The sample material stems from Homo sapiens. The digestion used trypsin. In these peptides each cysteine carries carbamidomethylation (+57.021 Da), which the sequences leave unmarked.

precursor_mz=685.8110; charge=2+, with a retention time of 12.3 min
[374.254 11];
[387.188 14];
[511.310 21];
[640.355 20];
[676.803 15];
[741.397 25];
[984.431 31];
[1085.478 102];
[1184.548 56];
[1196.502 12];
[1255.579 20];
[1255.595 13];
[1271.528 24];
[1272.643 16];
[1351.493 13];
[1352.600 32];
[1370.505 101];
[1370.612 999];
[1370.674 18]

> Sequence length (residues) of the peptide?
Length: 11 residues.

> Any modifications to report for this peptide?
Modified: yes (phosphorylation on Y5).

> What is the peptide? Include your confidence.
1) DAVTY(+79.97)TEHAKR (prob. 99%)

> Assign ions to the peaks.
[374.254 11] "y3";
[387.188 14] "b4";
[511.310 21] "y4";
[640.355 20] "y5";
[676.803 15] "precursor-H2O^2";
[741.397 25] "y6";
[984.431 31] "y7";
[1085.478 102] "y8";
[1184.548 56] "y9";
[1196.502 12] "b10";
[1255.579 20] "y10";
[1255.595 13] "?";
[1271.528 24] "?";
[1272.643 16] "?";
[1351.493 13] "?";
[1352.600 32] "?";
[1370.505 101] "?";
[1370.612 999] "precursor";
[1370.674 18] "?"